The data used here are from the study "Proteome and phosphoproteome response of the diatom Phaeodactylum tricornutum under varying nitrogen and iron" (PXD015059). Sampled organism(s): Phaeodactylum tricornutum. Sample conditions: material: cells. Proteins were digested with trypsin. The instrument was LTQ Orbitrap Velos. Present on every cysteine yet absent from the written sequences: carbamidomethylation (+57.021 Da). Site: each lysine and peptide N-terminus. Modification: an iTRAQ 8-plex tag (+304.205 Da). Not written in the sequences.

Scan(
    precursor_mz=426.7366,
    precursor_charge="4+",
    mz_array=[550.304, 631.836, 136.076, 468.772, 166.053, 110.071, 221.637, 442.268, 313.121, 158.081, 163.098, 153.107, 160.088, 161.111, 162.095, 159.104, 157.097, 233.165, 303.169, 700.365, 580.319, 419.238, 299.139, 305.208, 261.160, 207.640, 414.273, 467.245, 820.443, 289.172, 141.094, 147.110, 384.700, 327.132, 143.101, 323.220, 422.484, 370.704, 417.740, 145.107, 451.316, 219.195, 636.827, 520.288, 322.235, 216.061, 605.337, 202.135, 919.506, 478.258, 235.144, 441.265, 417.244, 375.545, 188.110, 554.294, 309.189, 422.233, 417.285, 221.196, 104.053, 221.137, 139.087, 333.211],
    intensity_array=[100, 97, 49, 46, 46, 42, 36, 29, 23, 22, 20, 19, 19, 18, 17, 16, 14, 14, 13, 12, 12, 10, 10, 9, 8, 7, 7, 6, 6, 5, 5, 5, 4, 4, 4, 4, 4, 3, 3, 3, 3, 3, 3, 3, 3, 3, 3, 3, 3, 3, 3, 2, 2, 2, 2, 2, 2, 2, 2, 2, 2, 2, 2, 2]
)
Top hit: HYYVTRPGPGPR (high, 98%)
Modified residues: only the fixed ones
Formula: C71[13C]7H118N23[15N]O19
Precursor mass error: -2.2 ppm
Matched intensity: 59%
Cleavages seen: 6 of 11
Protein match: Diphosphomevalonate decarboxylase (PTTT1_LOCUS6093, A0A8J9SP24)
Species: Phaeodactylum tricornutum
Precursor neutral mass: 1702.917 Da
Assignments: 110.071 is imm. H | 136.076 is imm. Y | 221.637 is b1²⁺ | 299.139 is YY-CO internal | 303.169 is b2²⁺ | 327.132 is YY internal | 375.545 is b6³⁺ | 384.700 is b3²⁺ | 414.273 is a1 | 419.238 is y8²⁺ | 422.233 is parent-H2O⁴⁺ | 422.484 is parent-NH3⁴⁺ | 442.268 is b1 | 468.772 is y9²⁺ | 478.258 is b10³⁺ | 520.288 is YVTR internal | 550.304 is y10²⁺ | 554.294 is b6-NH3²⁺ | 580.319 is y6 | 605.337 is b2 | 631.836 is y11²⁺ | 820.443 is y8-NH3 | 919.506 is y9-NH3